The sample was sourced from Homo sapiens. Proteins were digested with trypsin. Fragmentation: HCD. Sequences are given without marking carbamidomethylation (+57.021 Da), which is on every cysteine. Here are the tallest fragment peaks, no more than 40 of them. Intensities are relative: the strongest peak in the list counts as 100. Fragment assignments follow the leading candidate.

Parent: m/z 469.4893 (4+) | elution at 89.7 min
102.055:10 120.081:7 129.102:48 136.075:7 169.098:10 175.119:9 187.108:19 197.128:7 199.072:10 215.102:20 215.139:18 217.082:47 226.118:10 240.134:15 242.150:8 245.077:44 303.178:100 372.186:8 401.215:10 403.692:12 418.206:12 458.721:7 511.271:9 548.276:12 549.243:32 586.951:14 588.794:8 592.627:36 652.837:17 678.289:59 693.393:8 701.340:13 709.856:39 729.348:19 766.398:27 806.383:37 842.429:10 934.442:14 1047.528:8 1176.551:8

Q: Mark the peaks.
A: y1 +R = 175.12, y2 +Q = 303.18, y3 +D = 418.21, y4 +M = 549.24, y5 +E = 678.29, y6 +K = 806.38, y6^2+ = 403.69, y7 +Q = 934.44, y8 +I = 1047.53, y9^2+ +E = 588.79, y10^2+ +K = 652.84, y11^2+ +N = 709.86, y12^2+ +L = 766.40, y12^3+ = 511.27, y14^3+ +DE = 592.63, b2 +VD = 215.10, y7-H2O^2+ = 458.72, y11-NH3^2+ = 701.34, a2 = 187.11, internal DE-CO = 217.08, internal IQ = 242.15, internal DE = 245.08, internal NKE = 372.19, imm. E = 102.06

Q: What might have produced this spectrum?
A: VDELNKEIQKEMDQR
Assignment confidence: 99%

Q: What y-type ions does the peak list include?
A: y1, y2, y3, y4, y5, y6, y7, y8, y9, y10, y11, y12 and y14.

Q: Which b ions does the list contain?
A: b2.

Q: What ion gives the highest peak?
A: That's y2 at m/z 303.178, in other words the last 2 residues (QR), charge 1+.